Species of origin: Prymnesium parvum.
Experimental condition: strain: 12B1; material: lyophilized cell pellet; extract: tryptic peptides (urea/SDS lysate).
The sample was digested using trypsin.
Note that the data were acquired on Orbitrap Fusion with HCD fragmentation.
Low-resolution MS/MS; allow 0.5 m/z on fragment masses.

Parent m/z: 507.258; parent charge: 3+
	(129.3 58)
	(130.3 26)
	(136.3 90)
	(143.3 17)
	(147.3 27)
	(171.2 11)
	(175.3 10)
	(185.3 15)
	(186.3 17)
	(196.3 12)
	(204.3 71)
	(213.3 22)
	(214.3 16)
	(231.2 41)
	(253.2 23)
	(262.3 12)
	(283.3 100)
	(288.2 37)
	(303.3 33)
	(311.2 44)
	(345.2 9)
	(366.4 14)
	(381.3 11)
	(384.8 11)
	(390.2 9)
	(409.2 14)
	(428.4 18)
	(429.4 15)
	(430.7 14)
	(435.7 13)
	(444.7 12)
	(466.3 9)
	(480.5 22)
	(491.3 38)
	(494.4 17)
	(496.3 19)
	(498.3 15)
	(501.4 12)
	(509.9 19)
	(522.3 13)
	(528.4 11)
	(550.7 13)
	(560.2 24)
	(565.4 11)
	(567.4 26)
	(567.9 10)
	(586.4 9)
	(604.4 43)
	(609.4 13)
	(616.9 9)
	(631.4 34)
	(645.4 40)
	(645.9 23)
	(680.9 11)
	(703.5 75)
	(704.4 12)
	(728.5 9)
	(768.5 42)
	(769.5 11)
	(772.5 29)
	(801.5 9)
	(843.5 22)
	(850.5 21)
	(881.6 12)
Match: (+27.99)-MAGVDHIHAGTVVGK
Certainty: likely, 80%
Alternative assignments: other (unlikely, 20%)
Annotation:
	(129.3 58) = unknown
	(130.3 26) = unknown
	(136.3 90) = unknown
	(143.3 17) = unknown
	(147.3 27) = y1
	(171.2 11) = unknown
	(175.3 10) = unknown
	(185.3 15) = unknown
	(186.3 17) = unknown
	(196.3 12) = unknown
	(204.3 71) = y2
	(213.3 22) = unknown
	(214.3 16) = unknown
	(231.2 41) = b2
	(253.2 23) = unknown
	(262.3 12) = unknown
	(283.3 100) = unknown
	(288.2 37) = b3
	(303.3 33) = y3
	(311.2 44) = unknown
	(345.2 9) = unknown
	(366.4 14) = unknown
	(381.3 11) = unknown
	(384.8 11) = y8(2+)
	(390.2 9) = unknown
	(409.2 14) = unknown
	(428.4 18) = unknown
	(429.4 15) = unknown
	(430.7 14) = unknown
	(435.7 13) = unknown
	(444.7 12) = unknown
	(466.3 9) = unknown
	(480.5 22) = unknown
	(491.3 38) = unknown
	(494.4 17) = unknown
	(496.3 19) = unknown
	(498.3 15) = unknown
	(501.4 12) = unknown
	(509.9 19) = unknown
	(522.3 13) = unknown
	(528.4 11) = unknown
	(550.7 13) = unknown
	(560.2 24) = unknown
	(565.4 11) = unknown
	(567.4 26) = y11(2+)
	(567.9 10) = unknown
	(586.4 9) = unknown
	(604.4 43) = unknown
	(609.4 13) = b12(2+)
	(616.9 9) = y12(2+)
	(631.4 34) = y7
	(645.4 40) = y13(2+)
	(645.9 23) = unknown
	(680.9 11) = y14(2+)
	(703.5 75) = unknown
	(704.4 12) = unknown
	(728.5 9) = unknown
	(768.5 42) = y8
	(769.5 11) = y8 13C
	(772.5 29) = unknown
	(801.5 9) = unknown
	(843.5 22) = unknown
	(850.5 21) = unknown
	(881.6 12) = y9